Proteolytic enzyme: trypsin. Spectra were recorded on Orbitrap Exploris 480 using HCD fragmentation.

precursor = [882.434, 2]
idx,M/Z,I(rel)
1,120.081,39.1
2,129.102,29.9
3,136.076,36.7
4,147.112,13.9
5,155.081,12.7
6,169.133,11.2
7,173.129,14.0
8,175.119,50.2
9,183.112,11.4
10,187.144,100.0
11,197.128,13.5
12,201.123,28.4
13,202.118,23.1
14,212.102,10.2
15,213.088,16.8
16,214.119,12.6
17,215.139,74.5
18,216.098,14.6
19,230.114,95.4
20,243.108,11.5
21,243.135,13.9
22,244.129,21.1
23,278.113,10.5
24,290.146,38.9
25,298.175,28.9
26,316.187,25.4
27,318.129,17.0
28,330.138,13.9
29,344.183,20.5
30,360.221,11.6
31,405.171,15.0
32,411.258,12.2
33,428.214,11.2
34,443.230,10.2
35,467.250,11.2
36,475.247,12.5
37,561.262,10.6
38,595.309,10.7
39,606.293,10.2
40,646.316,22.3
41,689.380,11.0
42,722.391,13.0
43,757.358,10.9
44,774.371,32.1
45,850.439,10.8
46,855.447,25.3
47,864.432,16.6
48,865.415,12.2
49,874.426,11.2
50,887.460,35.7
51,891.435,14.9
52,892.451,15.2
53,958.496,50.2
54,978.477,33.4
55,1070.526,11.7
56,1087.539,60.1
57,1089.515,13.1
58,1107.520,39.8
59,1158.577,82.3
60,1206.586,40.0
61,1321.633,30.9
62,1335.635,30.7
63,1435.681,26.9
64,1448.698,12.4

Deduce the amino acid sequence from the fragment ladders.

Neutral mass 1762.853 Da (precursor m/z 882.434, 2+).

Start at 19.018 (water plus a proton) and follow the y series from the C-terminus:
y1 175.119: +156.101 = R
y2 290.146: +115.027 = D
y3 405.171: +115.025 = D
y5 646.316: +241.145 = tentatively L/I + Q, order unknown
y6 774.371: +128.055 = Q
y7 887.460: +113.089 = L/I
y8 958.496: +71.036 = A
y9 1087.539: +129.043 = E
y10 1158.577: +71.038 = A
y11 1321.633: +163.056 = Y
y12 1435.681: +114.048 = N
Remainder from the last y ion to MH+: 328.18 = a stretch that the mass alone does not identify

The b series goes from the N-terminus, and its starting value is a proton (1.007):
b2 201.123: +200.116 = tentatively L/I + S, or T + V, order unknown
b4 443.230: +242.107 = tentatively E + L/I, or N + Q, order unknown
b5 606.293: +163.063 = Y

From b 201.123, y 1435.681 and the neutral mass: 128.06 = Q

Partial sequence: <200.116>QNYAEALQ<241.145>DDR. Any L could be I.

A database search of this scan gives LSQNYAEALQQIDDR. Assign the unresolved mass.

LS weighs 200.116, for the gap of 200.116.
QI weighs 241.143, for the gap of 241.145.
Its calculated mass is 1762.849 Da, and the precursor gives 1762.853.

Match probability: 0.99
Peak labels: 136.076 -> Imm-Y; 173.129 -> a2; 175.119 -> y1; 183.112 -> b2-H2O; 201.123 -> b2; 290.146 -> y2; 405.171 -> y3; 443.230 -> b4; 606.293 -> b5; 646.316 -> y5; 774.371 -> y6; 887.460 -> y7; 958.496 -> y8; 1087.539 -> y9; 1158.577 -> y10; 1321.633 -> y11; 1435.681 -> y12